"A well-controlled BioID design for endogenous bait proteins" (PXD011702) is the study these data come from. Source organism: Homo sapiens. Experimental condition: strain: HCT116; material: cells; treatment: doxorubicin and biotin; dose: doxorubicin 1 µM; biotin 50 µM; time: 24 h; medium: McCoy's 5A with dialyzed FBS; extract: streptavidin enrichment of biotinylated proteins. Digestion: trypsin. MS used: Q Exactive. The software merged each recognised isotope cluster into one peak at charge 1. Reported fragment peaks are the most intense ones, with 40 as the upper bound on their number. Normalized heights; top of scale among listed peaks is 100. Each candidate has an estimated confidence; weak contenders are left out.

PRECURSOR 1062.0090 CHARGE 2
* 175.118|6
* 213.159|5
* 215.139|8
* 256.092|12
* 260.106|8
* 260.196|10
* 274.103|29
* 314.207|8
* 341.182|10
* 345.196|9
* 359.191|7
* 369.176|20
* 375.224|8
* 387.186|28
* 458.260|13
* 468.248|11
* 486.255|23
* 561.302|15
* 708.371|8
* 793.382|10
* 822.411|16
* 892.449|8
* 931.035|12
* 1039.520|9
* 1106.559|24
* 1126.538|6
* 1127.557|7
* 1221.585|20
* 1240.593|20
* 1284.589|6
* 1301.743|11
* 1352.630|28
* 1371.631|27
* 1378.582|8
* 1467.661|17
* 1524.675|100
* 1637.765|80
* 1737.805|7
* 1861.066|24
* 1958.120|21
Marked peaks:
260.20 → y2 +LK
375.22 → y3 +D
561.30 → y4 +W
708.37 → y5 +F
822.41 → y6 +N
1106.56 → y9 +GNL
1221.59 → y10 +D
1352.63 → y11 +M
1467.66 → y12 +D
1524.68 → y13 +G
1637.77 → y14 +L
274.10 → b3 +GDT
387.19 → b4 +L
486.26 → b5 +V
256.09 → b3-H2O
369.18 → b4-H2O
468.25 → b5-H2O
359.19 → a4
458.26 → a5
213.16 → internal-LV
215.14 → internal-TL
314.21 → internal-TLV
Rank 1: GDTLVLGDMDGNLNFWDLK
Certainty: 0.99
Other contenders: nothing close
Formula: C94H143N23O31S | Mass error: -0.3 ppm | Matched intensity: 70% | Backbone bonds with an ion: 13 of 18 | Protein: WD repeat-containing protein 11 (WDR11, Q9BZH6) | Precursor neutral mass: 2122.003 Da